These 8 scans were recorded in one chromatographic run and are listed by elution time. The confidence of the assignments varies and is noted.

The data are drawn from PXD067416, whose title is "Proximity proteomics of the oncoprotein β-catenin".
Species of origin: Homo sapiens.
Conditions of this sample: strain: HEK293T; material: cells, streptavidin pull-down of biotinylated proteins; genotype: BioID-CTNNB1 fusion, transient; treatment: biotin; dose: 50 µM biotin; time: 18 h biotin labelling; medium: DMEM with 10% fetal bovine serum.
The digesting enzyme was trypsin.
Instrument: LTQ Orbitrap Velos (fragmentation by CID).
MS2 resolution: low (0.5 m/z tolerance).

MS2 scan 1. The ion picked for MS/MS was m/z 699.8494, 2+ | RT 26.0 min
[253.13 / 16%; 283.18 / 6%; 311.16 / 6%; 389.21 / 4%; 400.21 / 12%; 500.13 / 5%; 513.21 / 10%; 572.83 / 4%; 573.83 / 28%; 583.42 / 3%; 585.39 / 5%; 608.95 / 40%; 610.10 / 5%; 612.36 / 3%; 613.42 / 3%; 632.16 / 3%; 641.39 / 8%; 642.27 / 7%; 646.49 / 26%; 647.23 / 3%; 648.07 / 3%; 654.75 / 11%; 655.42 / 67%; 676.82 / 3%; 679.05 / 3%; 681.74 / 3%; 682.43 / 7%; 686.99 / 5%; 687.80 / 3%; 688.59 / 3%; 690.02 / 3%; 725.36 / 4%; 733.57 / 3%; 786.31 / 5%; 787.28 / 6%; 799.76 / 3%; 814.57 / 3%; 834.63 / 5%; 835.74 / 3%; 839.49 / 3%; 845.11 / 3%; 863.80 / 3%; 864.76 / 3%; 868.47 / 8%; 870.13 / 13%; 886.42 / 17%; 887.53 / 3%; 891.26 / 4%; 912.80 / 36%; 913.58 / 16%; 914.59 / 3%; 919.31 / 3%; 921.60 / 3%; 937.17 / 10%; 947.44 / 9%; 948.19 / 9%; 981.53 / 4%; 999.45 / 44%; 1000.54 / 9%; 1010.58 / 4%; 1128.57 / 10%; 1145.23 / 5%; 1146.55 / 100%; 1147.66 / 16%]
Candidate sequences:
1) MLGSPVDSVLFYA - 99%
Intensity explained: 40% | Cleavages seen: 6 of 12 | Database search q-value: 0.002 | Protein: Catenin beta-1 (CTNNB1, P35222) | Location: 243-255
Fragment assignments: {"253.13": "y2", "389.21": "b4", "400.21": "y3", "513.21": "y4", "585.39": "b6", "612.36": "y5", "787.28": "b8", "868.47": "b9-H2O", "886.42": "b9", "887.53": "b9 isotope", "981.53": "b10-H2O", "999.45": "b10", "1000.54": "b10 isotope", "1010.58": "y9", "1128.57": "b11-H2O", "1146.55": "b11", "1147.66": "b11 isotope"}

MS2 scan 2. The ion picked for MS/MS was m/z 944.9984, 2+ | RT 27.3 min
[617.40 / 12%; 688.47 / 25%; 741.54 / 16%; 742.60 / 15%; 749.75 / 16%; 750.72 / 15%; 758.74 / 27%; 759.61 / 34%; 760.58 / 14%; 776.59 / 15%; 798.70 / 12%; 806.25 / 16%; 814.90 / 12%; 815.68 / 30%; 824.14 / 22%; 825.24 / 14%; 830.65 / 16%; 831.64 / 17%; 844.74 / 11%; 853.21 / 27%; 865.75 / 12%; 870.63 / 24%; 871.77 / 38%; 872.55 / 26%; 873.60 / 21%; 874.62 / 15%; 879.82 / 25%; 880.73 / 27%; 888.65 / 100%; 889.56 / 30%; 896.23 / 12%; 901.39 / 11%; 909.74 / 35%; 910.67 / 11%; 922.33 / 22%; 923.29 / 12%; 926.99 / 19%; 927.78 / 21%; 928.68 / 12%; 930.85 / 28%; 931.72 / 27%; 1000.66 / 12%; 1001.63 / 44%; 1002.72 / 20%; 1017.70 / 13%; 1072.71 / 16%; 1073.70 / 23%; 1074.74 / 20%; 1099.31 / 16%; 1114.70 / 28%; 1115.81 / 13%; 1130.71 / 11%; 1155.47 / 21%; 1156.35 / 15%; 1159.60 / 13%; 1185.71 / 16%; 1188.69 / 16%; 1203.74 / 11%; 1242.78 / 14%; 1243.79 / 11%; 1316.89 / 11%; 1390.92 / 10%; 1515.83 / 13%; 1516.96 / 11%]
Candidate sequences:
1) TWQRWQDAQATLQKK with an M+1 precursor - 99%
Intensity explained: 15% | Cleavages seen: 7 of 14 | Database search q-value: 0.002 | Protein: Sorting nexin-1 (SNX1, Q13596) | Location: 416-430
Fragment assignments: {"617.40": "y5", "688.47": "y6", "741.54": "b5-NH3", "870.63": "y8-NH3", "871.77": "b14++", "1001.63": "b7", "1072.71": "b8", "1130.71": "y10", "1316.89": "y11"}

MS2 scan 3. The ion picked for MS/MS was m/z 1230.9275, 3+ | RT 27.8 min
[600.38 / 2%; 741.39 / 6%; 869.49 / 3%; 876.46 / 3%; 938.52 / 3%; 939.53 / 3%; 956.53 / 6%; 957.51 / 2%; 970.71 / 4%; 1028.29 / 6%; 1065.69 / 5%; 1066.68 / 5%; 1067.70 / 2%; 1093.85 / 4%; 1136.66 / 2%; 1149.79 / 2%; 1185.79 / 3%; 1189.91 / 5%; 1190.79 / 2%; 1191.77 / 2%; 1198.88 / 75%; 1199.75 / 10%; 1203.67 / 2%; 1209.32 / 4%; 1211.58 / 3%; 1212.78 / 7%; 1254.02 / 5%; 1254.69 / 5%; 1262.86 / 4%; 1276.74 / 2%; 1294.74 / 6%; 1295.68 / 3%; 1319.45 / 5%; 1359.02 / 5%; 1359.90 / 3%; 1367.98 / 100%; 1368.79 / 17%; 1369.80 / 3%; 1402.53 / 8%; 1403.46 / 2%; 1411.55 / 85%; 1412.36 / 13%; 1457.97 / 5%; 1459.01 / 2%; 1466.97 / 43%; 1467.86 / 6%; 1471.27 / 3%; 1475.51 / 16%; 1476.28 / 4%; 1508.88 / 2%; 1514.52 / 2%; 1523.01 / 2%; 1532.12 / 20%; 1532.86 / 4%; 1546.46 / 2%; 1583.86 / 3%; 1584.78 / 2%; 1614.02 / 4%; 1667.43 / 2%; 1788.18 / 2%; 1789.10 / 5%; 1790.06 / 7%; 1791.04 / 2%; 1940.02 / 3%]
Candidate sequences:
1) GYEDYLQSPLQPLMDNLESQTYEVFEKDPIK with an M+1 precursor - 45%
2) GYEDYLQSPLQPLMDN(+0.98)LESQTYEVFEKDPIK - 25%
3) GYEDYLQSPLQPLMDNLESQ(+0.98)TYEVFEKDPIK - 15%
4) GYEDYLQSPLQ(+0.98)PLMDNLESQTYEVFEKDPIK - 5%
5) something else - 10%
Protein: Protein arginine N-methyltransferase 5 (PRMT5, O14744) | Location: 303-333
Fragment assignments (top candidate): {"741.39": "b6", "869.49": "b7", "938.52": "b8-H2O", "956.53": "b8", "957.51": "b8 isotope", "970.71": "y16++", "1028.29": "y17++", "1093.85": "y18++", "1198.88": "y20++", "1262.86": "y21++", "1276.74": "b11-H2O", "1294.74": "b11", "1295.68": "b11 isotope", "1319.45": "y22++", "1367.98": "y23++", "1411.55": "y24++", "1475.51": "y25++", "1532.12": "y26++", "1583.86": "y13", "1584.78": "y13 isotope", "1667.43": "b28++", "1940.02": "y16"}

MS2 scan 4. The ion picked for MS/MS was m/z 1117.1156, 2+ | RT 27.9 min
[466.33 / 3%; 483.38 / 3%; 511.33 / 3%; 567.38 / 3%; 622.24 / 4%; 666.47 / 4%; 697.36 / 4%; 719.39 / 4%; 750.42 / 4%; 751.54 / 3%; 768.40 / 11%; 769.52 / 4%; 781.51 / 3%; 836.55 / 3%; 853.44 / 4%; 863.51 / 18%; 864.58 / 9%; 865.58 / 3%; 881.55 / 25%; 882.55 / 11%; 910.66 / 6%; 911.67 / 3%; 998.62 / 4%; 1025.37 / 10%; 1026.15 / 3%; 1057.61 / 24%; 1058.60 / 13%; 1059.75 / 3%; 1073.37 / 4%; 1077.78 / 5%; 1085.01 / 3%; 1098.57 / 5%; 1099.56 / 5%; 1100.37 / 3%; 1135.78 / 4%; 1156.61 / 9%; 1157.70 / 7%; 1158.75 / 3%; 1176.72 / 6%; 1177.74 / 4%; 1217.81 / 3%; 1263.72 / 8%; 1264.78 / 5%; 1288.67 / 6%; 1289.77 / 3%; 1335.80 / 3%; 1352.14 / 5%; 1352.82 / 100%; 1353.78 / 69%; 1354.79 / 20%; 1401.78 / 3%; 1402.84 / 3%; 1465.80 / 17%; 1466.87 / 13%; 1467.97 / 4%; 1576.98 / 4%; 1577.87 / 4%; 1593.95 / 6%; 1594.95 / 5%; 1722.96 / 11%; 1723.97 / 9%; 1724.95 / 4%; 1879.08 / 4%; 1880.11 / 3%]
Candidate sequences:
1) ALGLGVEQLPVVFEDVVLHQA - 99%
Intensity explained: 72% | Cleavages seen: 10 of 20 | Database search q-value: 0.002 | Protein: Fatty acid synthase (FASN, P49327) | Location: 902-922
Fragment assignments: {"483.38": "a6", "511.33": "b6", "567.38": "y5", "666.47": "y6", "750.42": "b8-H2O", "768.40": "b8", "769.52": "b8 isotope", "781.51": "y7", "863.51": "b9-H2O", "881.55": "b9", "882.55": "b9 isotope", "1025.37": "y19++", "1057.61": "y9", "1058.60": "y9 isotope", "1077.78": "b11", "1156.61": "y10", "1157.70": "y10 isotope", "1176.72": "b12", "1177.74": "b12 isotope", "1335.80": "y12-NH3", "1352.82": "y12", "1353.78": "y12 isotope", "1465.80": "y13", "1466.87": "y13 isotope", "1576.98": "y14-NH3", "1577.87": "y14-NH3 isotope", "1593.95": "y14", "1594.95": "y14 isotope", "1722.96": "y15", "1723.97": "y15 isotope"}

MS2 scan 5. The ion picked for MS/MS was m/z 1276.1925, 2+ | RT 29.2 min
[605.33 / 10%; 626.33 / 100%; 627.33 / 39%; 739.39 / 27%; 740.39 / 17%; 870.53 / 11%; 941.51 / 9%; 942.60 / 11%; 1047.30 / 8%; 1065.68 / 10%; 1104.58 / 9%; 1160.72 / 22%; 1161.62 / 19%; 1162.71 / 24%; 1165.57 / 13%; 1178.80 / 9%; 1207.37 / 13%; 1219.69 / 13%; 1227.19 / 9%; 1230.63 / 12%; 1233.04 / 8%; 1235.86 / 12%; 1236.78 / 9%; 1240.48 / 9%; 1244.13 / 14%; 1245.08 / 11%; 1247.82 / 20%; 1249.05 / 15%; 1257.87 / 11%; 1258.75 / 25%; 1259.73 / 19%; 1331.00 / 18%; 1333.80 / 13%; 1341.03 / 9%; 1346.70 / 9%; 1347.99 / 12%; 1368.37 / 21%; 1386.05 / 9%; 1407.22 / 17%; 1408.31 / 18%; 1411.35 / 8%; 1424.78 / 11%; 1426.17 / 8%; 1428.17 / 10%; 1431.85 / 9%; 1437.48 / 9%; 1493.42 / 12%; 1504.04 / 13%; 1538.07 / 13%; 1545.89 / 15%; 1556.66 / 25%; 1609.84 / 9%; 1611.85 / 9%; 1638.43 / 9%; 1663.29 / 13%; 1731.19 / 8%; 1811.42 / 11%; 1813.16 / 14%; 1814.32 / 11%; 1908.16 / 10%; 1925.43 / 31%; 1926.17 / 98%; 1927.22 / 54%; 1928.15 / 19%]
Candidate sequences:
1) AALIMQVLQLTADQIAMLPPEQR with an M+1 precursor - 15%
2) AALIMQ(+0.98)VLQLTADQIAMLPPEQR - 15%
3) AALIMQVLQ(+0.98)LTADQIAMLPPEQR - 10%
4) something else - 60%
Fragment assignments (top candidate): {"626.33": "y5", "627.33": "y5 isotope", "739.39": "y6", "870.53": "y7", "941.51": "y8", "1165.57": "b11-NH3 or y10-NH3", "1240.48": "y22++", "1609.84": "b15", "1908.16": "b18-NH3"}

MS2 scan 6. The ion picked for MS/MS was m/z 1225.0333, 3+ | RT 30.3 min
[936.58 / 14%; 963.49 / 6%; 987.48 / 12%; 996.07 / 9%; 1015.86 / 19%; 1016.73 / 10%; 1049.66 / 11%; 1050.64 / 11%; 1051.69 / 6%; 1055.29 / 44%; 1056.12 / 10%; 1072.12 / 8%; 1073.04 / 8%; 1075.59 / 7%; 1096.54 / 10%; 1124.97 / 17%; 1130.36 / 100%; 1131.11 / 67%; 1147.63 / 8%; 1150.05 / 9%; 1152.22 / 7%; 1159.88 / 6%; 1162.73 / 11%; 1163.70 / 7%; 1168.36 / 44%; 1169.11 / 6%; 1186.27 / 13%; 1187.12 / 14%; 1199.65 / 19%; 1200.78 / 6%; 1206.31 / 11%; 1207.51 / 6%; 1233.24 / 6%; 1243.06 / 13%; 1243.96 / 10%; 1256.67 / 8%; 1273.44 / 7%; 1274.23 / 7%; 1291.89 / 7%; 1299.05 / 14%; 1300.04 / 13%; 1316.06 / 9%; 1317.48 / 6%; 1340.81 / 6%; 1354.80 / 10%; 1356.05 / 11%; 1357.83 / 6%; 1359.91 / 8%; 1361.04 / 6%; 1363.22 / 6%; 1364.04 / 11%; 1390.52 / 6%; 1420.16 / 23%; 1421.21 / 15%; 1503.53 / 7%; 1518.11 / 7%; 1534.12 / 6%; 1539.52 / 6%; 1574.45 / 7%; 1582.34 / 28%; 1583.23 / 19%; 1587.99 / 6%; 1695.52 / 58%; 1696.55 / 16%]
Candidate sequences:
1) GLLPEPNILQLLNN(+0.98)LGPSASLQLLLNPLLHGSAGGK - 30%
2) GLLPEPNILQLLN(+0.98)NLGPSASLQLLLNPLLHGSAGGK - 20%
3) GLLPEPN(+0.98)ILQLLNNLGPSASLQLLLNPLLHGSAGGK - 10%
4) GLLPEPNILQLLNNLGPSASLQLLLN(+0.98)PLLHGSAGGK - 10%
5) something else - 30%
Localization is not certain.
Fragment assignments (top candidate): {"936.58": "y10", "987.48": "y20++", "1015.86": "y21++", "1055.29": "y31+++", "1072.12": "y22++", "1075.59": "b10", "1131.11": "y33+++", "1168.36": "y34+++", "1187.12": "y24++", "1199.65": "b23++", "1206.31": "y35+++", "1243.06": "y25++", "1364.04": "y27++", "1420.16": "y28++", "1534.12": "y30++", "1582.34": "y31++", "1695.52": "y33++"}

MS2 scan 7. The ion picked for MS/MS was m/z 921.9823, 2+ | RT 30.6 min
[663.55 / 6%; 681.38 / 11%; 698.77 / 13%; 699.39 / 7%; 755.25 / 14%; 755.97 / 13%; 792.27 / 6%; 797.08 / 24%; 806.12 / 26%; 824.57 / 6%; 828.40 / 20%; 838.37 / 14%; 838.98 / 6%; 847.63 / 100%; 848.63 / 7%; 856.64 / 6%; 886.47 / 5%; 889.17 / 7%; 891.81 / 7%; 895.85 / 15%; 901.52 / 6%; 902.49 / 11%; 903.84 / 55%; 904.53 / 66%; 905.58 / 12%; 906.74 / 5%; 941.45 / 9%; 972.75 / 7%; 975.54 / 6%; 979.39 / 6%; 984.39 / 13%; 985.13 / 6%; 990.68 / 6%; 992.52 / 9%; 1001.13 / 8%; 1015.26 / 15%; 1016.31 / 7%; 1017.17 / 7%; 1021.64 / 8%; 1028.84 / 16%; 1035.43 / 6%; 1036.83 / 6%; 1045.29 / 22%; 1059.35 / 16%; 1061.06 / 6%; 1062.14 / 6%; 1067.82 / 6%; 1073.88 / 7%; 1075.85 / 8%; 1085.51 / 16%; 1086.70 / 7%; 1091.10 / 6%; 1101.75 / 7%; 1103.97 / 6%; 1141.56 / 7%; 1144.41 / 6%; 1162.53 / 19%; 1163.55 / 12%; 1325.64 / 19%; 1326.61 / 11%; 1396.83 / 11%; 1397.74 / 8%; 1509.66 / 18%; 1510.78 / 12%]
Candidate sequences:
1) M(+15.99)LGSPVDSVLFYAITTL - 90%
Intensity explained: 17% | Cleavages seen: 5 of 16 | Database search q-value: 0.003 | Protein: Catenin beta-1 (CTNNB1, P35222) | Location: 243-259
Fragment assignments: {"681.38": "y6", "828.40": "y7", "902.49": "b9", "941.45": "y8", "1162.53": "b11", "1163.55": "b11 isotope", "1325.64": "b12", "1326.61": "b12 isotope", "1509.66": "b14", "1510.78": "b14 isotope"}

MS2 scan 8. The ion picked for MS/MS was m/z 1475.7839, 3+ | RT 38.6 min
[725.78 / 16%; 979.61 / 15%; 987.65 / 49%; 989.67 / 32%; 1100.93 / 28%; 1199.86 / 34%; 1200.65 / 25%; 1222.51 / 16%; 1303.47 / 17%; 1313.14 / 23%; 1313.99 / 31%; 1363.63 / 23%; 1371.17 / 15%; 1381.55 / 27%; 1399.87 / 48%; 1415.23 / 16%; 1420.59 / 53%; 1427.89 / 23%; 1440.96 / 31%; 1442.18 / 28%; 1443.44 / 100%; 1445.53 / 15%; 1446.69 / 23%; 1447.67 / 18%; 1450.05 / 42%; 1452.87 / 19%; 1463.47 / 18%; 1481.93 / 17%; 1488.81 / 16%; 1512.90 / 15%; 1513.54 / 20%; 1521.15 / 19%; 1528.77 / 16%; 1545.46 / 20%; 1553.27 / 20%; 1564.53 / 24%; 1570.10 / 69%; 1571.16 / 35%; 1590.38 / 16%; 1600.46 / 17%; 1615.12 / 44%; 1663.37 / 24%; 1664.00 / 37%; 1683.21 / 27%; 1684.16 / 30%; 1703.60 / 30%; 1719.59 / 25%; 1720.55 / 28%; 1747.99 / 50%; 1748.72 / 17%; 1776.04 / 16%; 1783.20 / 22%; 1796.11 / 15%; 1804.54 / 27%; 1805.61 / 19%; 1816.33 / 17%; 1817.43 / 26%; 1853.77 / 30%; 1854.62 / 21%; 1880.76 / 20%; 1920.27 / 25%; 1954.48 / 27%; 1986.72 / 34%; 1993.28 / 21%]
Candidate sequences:
1) WFSPFGAN(+0.98)LYLSMFWRLEQGPAAAIGLSLVIGIVMAEVLR with an M+1 precursor - 80%
2) WFSPFGANLYLSMFWRLEQ(+0.98)GPAAAIGLSLVIGIVMAEVLR with an M+1 precursor - 5%
Protein: Bifunctional ligase/repressor BirA (birA, P06709) | Location: 123-162
Fragment assignments (top candidate): {"987.65": "y9", "1100.93": "y10", "1199.86": "y11", "1303.47": "y36+++", "1313.14": "y12", "1399.87": "y13", "1446.69": "y27-H2O++", "1512.90": "y14", "1513.54": "b27++", "1521.15": "y28++", "1564.53": "y29++", "1570.10": "y15", "1571.16": "y15 isotope", "1683.21": "y16", "1684.16": "y16 isotope", "1719.59": "b31++", "1747.99": "b32++", "1804.54": "b33++", "1880.76": "y35++", "1954.48": "y36++", "1993.28": "y20"}